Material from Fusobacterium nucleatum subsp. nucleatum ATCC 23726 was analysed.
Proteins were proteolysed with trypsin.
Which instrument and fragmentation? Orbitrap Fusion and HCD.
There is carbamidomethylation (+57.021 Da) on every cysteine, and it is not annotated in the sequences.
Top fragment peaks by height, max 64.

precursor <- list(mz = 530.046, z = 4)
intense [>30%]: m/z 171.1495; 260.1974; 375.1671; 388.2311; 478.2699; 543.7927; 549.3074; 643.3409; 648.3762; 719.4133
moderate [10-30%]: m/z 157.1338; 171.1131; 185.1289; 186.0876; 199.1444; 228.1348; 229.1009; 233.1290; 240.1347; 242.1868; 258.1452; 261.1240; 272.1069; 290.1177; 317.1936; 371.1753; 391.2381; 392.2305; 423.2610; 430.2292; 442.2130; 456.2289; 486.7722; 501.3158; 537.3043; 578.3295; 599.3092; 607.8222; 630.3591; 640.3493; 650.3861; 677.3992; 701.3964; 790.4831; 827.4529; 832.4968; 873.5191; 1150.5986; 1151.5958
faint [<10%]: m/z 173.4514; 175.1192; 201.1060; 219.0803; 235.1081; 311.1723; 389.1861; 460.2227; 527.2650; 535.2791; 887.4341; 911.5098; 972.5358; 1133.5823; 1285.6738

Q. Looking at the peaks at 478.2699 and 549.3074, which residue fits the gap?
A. The gap equals 71.0375 and corresponds to alanine (A), which has a residue mass of 71.0371.

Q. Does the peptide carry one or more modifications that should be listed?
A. The answer is no.

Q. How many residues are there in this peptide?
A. It contains 20 residues.

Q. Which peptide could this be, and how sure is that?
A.
1) KKPYNPMINAGAIAVASMIK, probability 99%

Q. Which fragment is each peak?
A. 157.1338 int AI-CO, 171.1131 int AV, 185.1289 int AI, 186.0876 int NA, 201.1060 int PM-CO, 219.0803 int SM, 228.1348 int IN, 229.1009 int PM, 233.1290 int PY-CO, 240.1347 int VAS-H2O, 242.1868 y2-H2O, 258.1452 int VAS, 260.1974 y2, 261.1240 int PY, 272.1069 int ASM-H2O, 290.1177 int ASM, 375.1671 int PYN, 389.1861 int VASM, 391.2381 y3, 430.2292 b7²⁺, 456.2289 int NPMI, 478.2699 y4, 486.7722 b8²⁺, 527.2650 int PMINA, 535.2791 b9-NH3²⁺, 543.7927 b9²⁺, 549.3074 y5, 599.3092 b11-NH3²⁺, 607.8222 b11²⁺, 630.3591 y6-H2O, 643.3409 b12²⁺, 648.3762 y6, 701.3964 y7-H2O, 719.4133 y7, 832.4968 y8, 972.5358 b8, 1285.6738 b12
Probable second peptide in the scan: VVLKEEEILNYLK [z=3] - 199.1444 b2, 423.2610 y3, 537.3043 y4, 650.3861 y5, 827.4529 b7, 1150.5986 y9